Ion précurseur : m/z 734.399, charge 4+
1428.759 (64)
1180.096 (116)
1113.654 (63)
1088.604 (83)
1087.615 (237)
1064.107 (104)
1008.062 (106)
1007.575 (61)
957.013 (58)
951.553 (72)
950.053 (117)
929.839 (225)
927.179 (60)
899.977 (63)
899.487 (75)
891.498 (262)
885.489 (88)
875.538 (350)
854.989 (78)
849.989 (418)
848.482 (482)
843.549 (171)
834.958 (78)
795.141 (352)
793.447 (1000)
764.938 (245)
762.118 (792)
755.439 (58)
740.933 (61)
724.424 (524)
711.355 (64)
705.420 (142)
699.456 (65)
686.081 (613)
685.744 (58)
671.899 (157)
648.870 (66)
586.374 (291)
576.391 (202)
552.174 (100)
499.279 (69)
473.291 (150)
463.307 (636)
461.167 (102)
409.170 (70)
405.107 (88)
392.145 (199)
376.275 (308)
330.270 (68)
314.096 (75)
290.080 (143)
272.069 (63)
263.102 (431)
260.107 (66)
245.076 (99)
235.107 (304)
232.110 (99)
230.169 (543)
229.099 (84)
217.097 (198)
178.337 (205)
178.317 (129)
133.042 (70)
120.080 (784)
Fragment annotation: 376.275 [y1 +K[+229.1629]], 463.307 [y2 +S], 576.391 [y3 +L], 875.538 [y6 +LGE], 1087.615 [y8 +PD], 671.899 [y10^2 +VR], 764.938 [y11^2 +W], 793.447 [y12^2 +G], 849.989 [y13^2 +L], 686.081 [y14^3 +K[+229.1629]], 724.424 [y15^3 +D], 762.118 [y16^3 +L], 795.141 [y17^3 +V], 848.482 [y18^3 +C[+57.0215]], 891.498 [y19^3 +E], 929.839 [y20^3 +D], 263.102 [b2 +FD], 392.145 [b3 +E], 552.174 [b4 +C[+57.0215]], 1180.096 [b18^2], 235.107 [a2], 232.110 [internal C[+57.0215]V-CO], 245.076 [internal DE], 260.107 [internal C[+57.0215]V], 272.069 [internal EC[+57.0215]-H2O], 290.080 [internal EC[+57.0215]], 405.107 [internal DEC[+57.0215]], 473.291 [internal DK[+229.1629]], 499.279 [internal GWVR], 586.374 [internal LDK[+229.1629]], 699.456 [internal LDK[+229.1629]L], 120.080 [Imm-F], 133.042 [Imm-C(cam)], 230.169 [whole tag]
Peptide call: FDEC[+57.0215]VLDK[+229.1629]LGWVRPDLGELSK[+229.1629], 0.99
Mods: carbamidomethylation on C4, a TMT 6/10/11-plex tag on K8 and a TMT 6/10/11-plex tag on K21
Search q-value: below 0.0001
Taxon: Homo sapiens
Observed mass: 2933.567 Da
Residues the ladder does not order: V12-R13, P14-D15, L16-E18

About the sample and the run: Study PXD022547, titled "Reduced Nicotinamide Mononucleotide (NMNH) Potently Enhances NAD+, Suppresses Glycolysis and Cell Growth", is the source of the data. Organism(s): Homo sapiens. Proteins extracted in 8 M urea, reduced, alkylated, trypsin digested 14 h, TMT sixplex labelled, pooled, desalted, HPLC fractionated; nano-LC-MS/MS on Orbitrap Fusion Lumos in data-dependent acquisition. Sample conditions: material: cultured cells. Proteolytic enzyme: trypsin. The instrument in this experiment was Orbitrap Fusion Lumos; ions were fragmented by HCD.